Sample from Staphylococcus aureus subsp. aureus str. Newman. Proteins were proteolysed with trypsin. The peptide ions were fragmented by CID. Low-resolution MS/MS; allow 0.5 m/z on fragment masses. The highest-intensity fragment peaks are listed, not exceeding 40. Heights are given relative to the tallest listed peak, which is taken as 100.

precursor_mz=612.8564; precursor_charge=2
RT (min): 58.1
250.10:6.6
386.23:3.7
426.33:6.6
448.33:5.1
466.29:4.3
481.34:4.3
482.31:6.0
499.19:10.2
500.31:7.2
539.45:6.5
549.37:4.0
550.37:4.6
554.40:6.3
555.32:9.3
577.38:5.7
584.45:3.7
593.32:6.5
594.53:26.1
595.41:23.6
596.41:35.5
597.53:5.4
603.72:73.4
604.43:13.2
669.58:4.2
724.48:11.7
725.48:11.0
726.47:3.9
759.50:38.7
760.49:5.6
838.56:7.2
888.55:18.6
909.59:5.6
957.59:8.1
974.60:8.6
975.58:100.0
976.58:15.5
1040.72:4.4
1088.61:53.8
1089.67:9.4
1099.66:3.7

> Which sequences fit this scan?
#1 K(+8)LSEYGLQLR(+10) - 99%

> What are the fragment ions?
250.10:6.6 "b2+"
386.23:3.7 "unknown"
426.33:6.6 "y3+"
448.33:5.1 "b4-H2O+"
466.29:4.3 "b4+"
481.34:4.3 "unknown"
482.31:6.0 "unknown"
499.19:10.2 "unknown"
500.31:7.2 "unknown"
539.45:6.5 "y4+"
549.37:4.0 "unknown"
550.37:4.6 "unknown"
554.40:6.3 "unknown"
555.32:9.3 "unknown"
577.38:5.7 "unknown"
584.45:3.7 "unknown"
593.32:6.5 "unknown"
594.53:26.1 "unknown"
595.41:23.6 "unknown"
596.41:35.5 "y5+"
597.53:5.4 "y5+ isotope"
603.72:73.4 "precursor-H2O++"
604.43:13.2 "unknown"
669.58:4.2 "unknown"
724.48:11.7 "unknown"
725.48:11.0 "unknown"
726.47:3.9 "unknown"
759.50:38.7 "y6+"
760.49:5.6 "y6+ isotope"
838.56:7.2 "unknown"
888.55:18.6 "y7+"
909.59:5.6 "b8-H2O+"
957.59:8.1 "y8-H2O+"
974.60:8.6 "unknown"
975.58:100.0 "y8+"
976.58:15.5 "y8+ isotope"
1040.72:4.4 "b9+"
1088.61:53.8 "y9+"
1089.67:9.4 "y9+ isotope"
1099.66:3.7 "unknown"

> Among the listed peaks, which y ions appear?
y3, y4, y5, y6, y7, y8 and y9.

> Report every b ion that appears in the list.
b2, b4 and b9.

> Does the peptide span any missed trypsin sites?
Zero.

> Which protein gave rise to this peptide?
Small ribosomal subunit protein uS4 (rpsD, A6QHQ3), residues 43 to 52.